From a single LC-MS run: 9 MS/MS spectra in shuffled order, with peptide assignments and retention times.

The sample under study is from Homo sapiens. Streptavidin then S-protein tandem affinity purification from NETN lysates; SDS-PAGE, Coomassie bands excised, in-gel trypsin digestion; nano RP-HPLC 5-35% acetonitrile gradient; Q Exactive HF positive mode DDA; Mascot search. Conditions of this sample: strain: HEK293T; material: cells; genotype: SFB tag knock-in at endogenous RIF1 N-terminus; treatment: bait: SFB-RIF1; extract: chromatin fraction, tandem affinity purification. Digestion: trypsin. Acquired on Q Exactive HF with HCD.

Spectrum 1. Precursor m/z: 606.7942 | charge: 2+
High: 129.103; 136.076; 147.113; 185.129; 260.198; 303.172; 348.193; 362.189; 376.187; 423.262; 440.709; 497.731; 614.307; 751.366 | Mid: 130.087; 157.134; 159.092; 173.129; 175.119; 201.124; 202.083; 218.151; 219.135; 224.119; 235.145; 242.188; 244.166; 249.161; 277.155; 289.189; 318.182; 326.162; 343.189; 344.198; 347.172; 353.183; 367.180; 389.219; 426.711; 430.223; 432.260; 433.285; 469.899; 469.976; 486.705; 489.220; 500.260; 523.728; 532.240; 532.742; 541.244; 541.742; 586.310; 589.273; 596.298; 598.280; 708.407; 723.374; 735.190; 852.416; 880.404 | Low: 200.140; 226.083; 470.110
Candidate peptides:
#1 WRSPSHENSI (secure)
Peaks accounted for: imm(W) (159.092), y2-H2O (201.124), y2 (219.135), b2-NH3 (326.162), b2 (343.189), b6-H2O(2+) (367.180), b6(2+) (376.187), b3 (430.223), b7(2+) (440.709), b8-NH3(2+) (489.220), b8(2+) (497.731), b9-H2O(2+) (532.240), b9-H2O(2+) 13C (532.742), b9(2+) (541.244), b9(2+) 13C (541.742), a5 (586.310), b5-H2O (596.298), precursor-NH3(2+) (598.280), b5 (614.307), a6 (723.374), b6 (751.366), a7 (852.416), b7 (880.404)
Eluted at 29.5 min

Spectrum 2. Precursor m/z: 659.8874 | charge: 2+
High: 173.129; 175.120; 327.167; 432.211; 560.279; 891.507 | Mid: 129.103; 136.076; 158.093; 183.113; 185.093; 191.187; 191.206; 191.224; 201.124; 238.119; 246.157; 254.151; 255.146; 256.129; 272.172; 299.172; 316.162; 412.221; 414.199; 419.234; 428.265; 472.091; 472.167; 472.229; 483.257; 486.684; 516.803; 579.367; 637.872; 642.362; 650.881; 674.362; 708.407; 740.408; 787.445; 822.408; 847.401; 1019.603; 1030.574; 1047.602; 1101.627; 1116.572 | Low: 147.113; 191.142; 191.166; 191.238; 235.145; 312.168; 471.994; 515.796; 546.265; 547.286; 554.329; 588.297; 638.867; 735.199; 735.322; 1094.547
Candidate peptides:
#1 VTARPSQPPLPR (secure)
Peaks accounted for: y1-NH3 (158.093), a2 (173.129), y1 (175.120), b2-H2O (183.113), b2 (201.124), b3-H2O (254.151), y2-NH3 (255.146), y2 (272.172), b8(2+) (419.234), b4 (428.265), y5 (579.367), precursor-H2O(2+) (650.881), b7 (740.408), y8 (891.507), a10 (1019.603), b10-NH3 (1030.574), b10 (1047.602), y10-NH3 (1101.627)
Eluted at 30.7 min

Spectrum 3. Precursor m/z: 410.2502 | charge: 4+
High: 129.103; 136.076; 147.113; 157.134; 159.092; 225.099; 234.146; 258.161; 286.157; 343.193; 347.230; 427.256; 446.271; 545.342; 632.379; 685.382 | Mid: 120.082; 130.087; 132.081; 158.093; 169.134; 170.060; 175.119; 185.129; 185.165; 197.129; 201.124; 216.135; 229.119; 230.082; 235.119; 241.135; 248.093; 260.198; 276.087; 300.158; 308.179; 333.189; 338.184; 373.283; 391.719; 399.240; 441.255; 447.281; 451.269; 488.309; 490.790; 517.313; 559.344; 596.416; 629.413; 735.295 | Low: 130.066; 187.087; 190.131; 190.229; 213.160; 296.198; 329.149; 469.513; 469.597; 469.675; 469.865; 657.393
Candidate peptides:
#1 SHILPHPVVVADLLK (secure)
Peaks accounted for: y1-H2O (129.103), y1-NH3 (130.087), y1 (147.113), b2 (225.099), y2 (260.198), internal PVV (296.198), internal ADL (300.158), b3 (338.184), b6(2+) (343.193), y3 (373.283), b7(2+) (391.719), b8(2+) (441.255), b4 (451.269), y4 (488.309), b9(2+) (490.790), y5 (559.344), b6 (685.382)
Eluted at 62.2 min

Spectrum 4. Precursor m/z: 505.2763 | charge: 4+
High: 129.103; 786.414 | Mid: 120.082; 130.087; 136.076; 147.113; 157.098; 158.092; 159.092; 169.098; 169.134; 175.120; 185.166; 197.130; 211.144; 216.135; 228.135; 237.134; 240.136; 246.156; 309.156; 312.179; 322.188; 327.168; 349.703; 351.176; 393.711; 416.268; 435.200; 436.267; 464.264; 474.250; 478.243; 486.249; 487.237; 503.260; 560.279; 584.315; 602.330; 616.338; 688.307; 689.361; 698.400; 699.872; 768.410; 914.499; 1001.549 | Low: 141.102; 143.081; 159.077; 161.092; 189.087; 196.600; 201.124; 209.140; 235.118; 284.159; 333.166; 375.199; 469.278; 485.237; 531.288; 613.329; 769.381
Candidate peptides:
#1 GVLNVHPAASASKPSADQIR (secure)
Peaks accounted for: a2 (129.103), internal PA-CO (141.102), internal AA (143.081), b2 (157.098), y1-NH3 (158.092), internal AS (159.077), internal PA (169.098), y1 (175.120), internal VH-CO (209.140), internal SK (216.135), internal LN (228.135), internal HP (235.118), internal VH (237.134), internal PAA (240.136), internal PAAS (327.168), internal NVH (351.176), y7(2+) (393.711), y3 (416.268), internal LNVH (464.264), internal PAASAS (485.237), y4 (531.288), y5-H2O (584.315), y5 (602.330), y6 (689.361), y14(2+) (699.872), y15(2+) (768.410), y7-NH3 (769.381), y7 (786.414), y8 (914.499), y9 (1001.549)
Eluted at 38.1 min

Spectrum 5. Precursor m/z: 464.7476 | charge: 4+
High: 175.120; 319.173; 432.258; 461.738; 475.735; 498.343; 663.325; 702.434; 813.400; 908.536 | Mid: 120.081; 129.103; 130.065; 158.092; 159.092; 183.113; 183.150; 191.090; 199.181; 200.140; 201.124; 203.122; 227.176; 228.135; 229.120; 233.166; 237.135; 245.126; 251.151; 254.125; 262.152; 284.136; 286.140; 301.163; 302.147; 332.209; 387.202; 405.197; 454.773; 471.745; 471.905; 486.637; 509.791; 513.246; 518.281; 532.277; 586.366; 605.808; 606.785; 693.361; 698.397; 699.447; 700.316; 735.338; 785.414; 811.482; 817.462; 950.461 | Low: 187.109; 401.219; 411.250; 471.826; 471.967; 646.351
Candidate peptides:
#1 INDRWQHLFDVIGSR (secure)
Peaks accounted for: imm(F) (120.081), y1-NH3 (158.092), imm(W) (159.092), y1 (175.120), a2 (200.140), b2 (228.135), y2-NH3 (245.126), internal HL (251.151), y2 (262.152), y3-H2O (301.163), y3-NH3 (302.147), y3 (319.173), y4 (432.258), b7(2+) (475.735), internal HLFD (513.246), b8(2+) (532.277), b9(2+) (605.808), y6 (646.351), b10(2+) (663.325), b6 (813.400), b7 (950.461)
Eluted at 71.5 min

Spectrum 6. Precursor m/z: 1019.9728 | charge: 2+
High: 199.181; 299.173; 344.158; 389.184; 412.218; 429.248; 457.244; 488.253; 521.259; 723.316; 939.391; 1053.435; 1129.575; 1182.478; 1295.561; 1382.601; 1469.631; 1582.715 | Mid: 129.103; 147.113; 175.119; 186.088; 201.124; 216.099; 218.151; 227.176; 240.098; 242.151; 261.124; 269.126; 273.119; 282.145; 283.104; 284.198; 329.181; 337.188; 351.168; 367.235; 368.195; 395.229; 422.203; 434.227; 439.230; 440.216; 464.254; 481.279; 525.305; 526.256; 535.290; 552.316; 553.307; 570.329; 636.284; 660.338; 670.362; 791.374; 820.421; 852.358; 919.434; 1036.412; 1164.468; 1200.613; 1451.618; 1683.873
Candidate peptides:
#1 ASQGLLSSIENSESDSSEAK (secure)
Peaks accounted for: y1-H2O (129.103), y1 (147.113), internal QG (186.088), internal LL-CO (199.181), y2-NH3 (201.124), internal SQ (216.099), y2 (218.151), internal LL (227.176), b3-H2O (269.126), internal SQG (273.119), internal GLL (284.198), internal QGL (299.173), y3-H2O (329.181), b4 (344.158), a5 (429.248), y4 (434.227), b5-H2O (439.230), b5-NH3 (440.216), b5 (457.244), y5 (521.259), b6-H2O (552.316), b6-NH3 (553.307), b6 (570.329), y6 (636.284), y7 (723.316), y8 (852.358), y9 (939.391), y10-NH3 (1036.412), y10 (1053.435), y11-H2O (1164.468), y11 (1182.478), y12 (1295.561), y13 (1382.601), y14-H2O (1451.618), y14 (1469.631), y15 (1582.715)
Eluted at 59.3 min

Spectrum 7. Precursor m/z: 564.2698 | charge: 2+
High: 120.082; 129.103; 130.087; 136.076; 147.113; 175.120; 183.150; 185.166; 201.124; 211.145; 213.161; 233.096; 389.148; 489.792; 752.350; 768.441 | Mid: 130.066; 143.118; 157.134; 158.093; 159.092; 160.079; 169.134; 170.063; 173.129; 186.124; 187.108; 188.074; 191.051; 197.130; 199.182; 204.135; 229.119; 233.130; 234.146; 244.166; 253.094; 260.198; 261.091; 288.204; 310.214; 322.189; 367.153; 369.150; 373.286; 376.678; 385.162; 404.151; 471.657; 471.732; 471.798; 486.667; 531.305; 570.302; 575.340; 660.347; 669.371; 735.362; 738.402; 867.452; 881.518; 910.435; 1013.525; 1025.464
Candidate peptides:
#1 MEEYSDLLK (secure)
Peaks accounted for: y1-H2O (129.103), y1-NH3 (130.087), imm(Y) (136.076), y1 (147.113), a2 (233.096), y2 (260.198), b2 (261.091), y3 (373.286), y5 (575.340), y6 (738.402), y7 (867.452)
Eluted at 56.1 min

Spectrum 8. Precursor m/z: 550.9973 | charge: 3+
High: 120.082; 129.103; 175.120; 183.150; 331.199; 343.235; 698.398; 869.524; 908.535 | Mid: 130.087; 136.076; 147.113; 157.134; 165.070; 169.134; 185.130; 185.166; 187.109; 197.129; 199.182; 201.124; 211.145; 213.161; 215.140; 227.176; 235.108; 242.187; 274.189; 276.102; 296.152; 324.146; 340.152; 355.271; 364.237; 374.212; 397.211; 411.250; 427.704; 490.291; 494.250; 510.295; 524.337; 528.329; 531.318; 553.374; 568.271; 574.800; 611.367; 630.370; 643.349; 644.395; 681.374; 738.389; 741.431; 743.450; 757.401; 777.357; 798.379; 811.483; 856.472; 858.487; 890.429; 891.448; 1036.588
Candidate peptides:
#1 LKLLM(ox)QPLSSIHVR (secure)
Peaks accounted for: b3-H2O(2+) (169.134), y1 (175.120), b2 (242.187), y2 (274.189), b3 (355.271), internal LLM(ox) (374.212), y3 (411.250), y4 (524.337), y5 (611.367), y6-NH3 (681.374), y6 (698.398), b6 (743.450), y7 (811.483), y8 (908.535), y9 (1036.588)
Further peaks fit a co-eluting peptide: HWPFMVVNDAGRPK, 3+, precursor 551.95. Ions: y1 (147.113), b2 (324.146), y5 (528.329), b4 (568.271), y7 (757.401), b6 (798.379), y8 (856.472)
Eluted at 56.3 min

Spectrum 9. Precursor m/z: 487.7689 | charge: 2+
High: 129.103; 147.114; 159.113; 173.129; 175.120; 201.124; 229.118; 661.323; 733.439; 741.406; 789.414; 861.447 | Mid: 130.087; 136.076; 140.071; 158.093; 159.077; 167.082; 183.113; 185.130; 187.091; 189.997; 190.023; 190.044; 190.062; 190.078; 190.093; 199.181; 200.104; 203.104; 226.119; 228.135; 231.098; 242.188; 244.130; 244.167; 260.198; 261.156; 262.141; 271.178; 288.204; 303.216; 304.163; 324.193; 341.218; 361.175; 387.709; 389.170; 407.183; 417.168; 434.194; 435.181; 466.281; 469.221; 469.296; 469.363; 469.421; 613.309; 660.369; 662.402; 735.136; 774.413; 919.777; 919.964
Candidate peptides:
#1 LSNDEIKR (secure)
Peaks accounted for: y1-NH3 (158.093), a2 (173.129), y1 (175.120), b2-H2O (183.113), b2 (201.124), y2 (303.216), y6(2+) (387.709), y5 (660.369), y6 (774.413), y7 (861.447)
Eluted at 20.8 min